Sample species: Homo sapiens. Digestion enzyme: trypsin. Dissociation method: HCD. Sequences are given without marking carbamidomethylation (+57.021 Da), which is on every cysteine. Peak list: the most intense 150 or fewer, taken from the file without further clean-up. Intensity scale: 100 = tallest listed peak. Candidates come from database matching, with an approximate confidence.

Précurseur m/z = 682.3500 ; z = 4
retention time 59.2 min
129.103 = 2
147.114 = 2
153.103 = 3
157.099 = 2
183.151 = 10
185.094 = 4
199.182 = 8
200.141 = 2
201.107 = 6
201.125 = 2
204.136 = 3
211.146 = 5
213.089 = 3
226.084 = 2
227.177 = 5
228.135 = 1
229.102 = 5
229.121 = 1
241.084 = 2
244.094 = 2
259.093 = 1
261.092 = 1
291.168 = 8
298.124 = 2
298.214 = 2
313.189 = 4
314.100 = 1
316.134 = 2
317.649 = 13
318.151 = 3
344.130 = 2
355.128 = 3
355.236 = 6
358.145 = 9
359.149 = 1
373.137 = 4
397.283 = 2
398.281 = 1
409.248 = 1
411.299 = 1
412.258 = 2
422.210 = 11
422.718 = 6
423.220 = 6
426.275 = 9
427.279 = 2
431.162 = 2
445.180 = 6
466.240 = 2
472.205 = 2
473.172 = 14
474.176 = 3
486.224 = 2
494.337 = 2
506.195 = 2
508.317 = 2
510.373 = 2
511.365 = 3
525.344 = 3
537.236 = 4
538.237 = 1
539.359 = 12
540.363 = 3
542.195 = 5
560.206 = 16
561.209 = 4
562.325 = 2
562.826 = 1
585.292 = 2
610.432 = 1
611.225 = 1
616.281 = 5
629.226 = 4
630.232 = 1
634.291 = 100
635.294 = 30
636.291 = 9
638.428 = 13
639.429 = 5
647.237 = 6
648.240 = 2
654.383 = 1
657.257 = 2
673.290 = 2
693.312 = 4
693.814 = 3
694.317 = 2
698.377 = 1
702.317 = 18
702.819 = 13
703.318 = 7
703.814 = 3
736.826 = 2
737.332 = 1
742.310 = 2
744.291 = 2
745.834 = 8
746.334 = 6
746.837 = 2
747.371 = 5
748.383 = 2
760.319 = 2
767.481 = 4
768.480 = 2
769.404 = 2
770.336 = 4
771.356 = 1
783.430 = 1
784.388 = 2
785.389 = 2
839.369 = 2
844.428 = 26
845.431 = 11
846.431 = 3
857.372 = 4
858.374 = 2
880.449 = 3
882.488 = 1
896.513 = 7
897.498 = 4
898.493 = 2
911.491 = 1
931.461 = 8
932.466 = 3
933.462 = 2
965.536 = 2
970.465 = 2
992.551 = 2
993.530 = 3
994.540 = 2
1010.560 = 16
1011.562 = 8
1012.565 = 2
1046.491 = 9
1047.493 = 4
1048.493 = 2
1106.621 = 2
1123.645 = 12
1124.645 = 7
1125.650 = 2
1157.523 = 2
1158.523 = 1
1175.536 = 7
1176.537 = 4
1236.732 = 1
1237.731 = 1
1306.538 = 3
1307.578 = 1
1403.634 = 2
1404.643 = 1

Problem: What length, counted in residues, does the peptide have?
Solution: Residue count: 25.

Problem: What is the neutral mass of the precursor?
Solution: Multiplying (m/z − 1.00728) by 4 gives a neutral mass of 2725.371 Da.

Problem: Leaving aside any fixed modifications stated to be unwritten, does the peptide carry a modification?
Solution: The answer is no.

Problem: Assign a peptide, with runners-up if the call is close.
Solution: LLQALVEENIISPMEDSPIPDMSGK - 0.99

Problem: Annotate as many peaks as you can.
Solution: 634.291 = y6 | 635.294 = y6 isotope | 844.428 = y8 | 702.317 = y13 2+ | 560.206 = internal PMEDS | 1010.560 = b9 | 473.172 = internal PMED | 638.428 = b6 | 317.649 = y6 2+ | 702.819 = y13 2+ isotope | 1123.645 = b10 | 539.359 = b5 | 422.210 = y4 | 845.431 = y8 isotope | 183.151 = internal PI-CO | 636.291 = y6 2nd isotope | 358.145 = internal PME | 426.275 = b4 | 1046.491 = y10 | 745.834 = y14 2+ | 1011.562 = b9 isotope | 291.168 = y3 | 199.182 = a2 | 931.461 = y9 | 703.318 = y13 2+ 2nd isotope | 1124.645 = b10 isotope | 896.513 = b8 | 1175.536 = y11 | 201.107 = internal PM-CO | 423.220 = y8 2+ isotope | 355.236 = b3 | 422.718 = y8 2+ | 445.180 = internal SPME | 746.334 = y14 2+ isotope | 227.177 = b2 | 229.102 = internal PM | 211.146 = internal PI | 747.371 = y7 | 639.429 = b6 isotope | 616.281 = y6-H2O | 537.236 = y5 | 1176.537 = y11 isotope | 693.312 = y13-H2O 2+ | 313.189 = internal LQA | 561.209 = internal PMEDS isotope | 1047.493 = y10 isotope | 373.137 = internal EEN | 185.094 = internal SP | 993.530 = b9-NH3 | 846.431 = y8 2nd isotope | 932.466 = y9 isotope | 474.176 = internal PMED isotope | 511.365 = a5 | 540.363 = b5 isotope | 318.151 = y6 2+ isotope | 213.089 = internal PD | 204.136 = y2 | 693.814 = y13-H2O 2+ isotope | 355.128 = internal EEN-H2O | 703.814 = y13 2+ 3rd isotope | 1157.523 = y11-H2O | 746.837 = y14 2+ 2nd isotope | 1012.565 = b9 2nd isotope | 226.084 = internal EN-H2O | 431.162 = internal PDMS | 1125.650 = b10 2nd isotope | 427.279 = b4 isotope | 200.141 = internal NI-CO | 472.205 = internal VEEN | 344.130 = internal PDM | 316.134 = internal SPM | 298.124 = internal SPM-H2O | 157.099 = internal SP-CO | 1403.634 = y13 | 657.257 = internal PMEDSP | 201.125 = internal IS | 1106.621 = b10-NH3 | 736.826 = y14-H2O 2+ | 994.540 = b9-NH3 isotope | 694.317 = y13-H2O 2+ 2nd isotope | 129.103 = y1-H2O | 466.240 = y9 2+ | 1048.493 = y10 2nd isotope | 244.094 = internal EN | 147.114 = y1 | 992.551 = b9-H2O | 241.084 = internal EE-H2O | 486.224 = internal EENI | 412.258 = internal QALV | 933.462 = y9 2nd isotope | 261.092 = internal ME | 259.093 = internal EE | 409.248 = b4-NH3 | 1158.523 = y11-H2O isotope | 1237.731 = b11 isotope | 229.121 = internal VE | 1236.732 = b11 | 610.432 = a6 | 359.149 = internal PME isotope | 737.332 = y14-H2O 2+ isotope | 228.135 = internal NI | 538.237 = y5 isotope | 1404.643 = y13 isotope | 398.281 = a4

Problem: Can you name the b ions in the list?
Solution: b2, b3, b4, b5, b6, b8, b9, b10 and b11.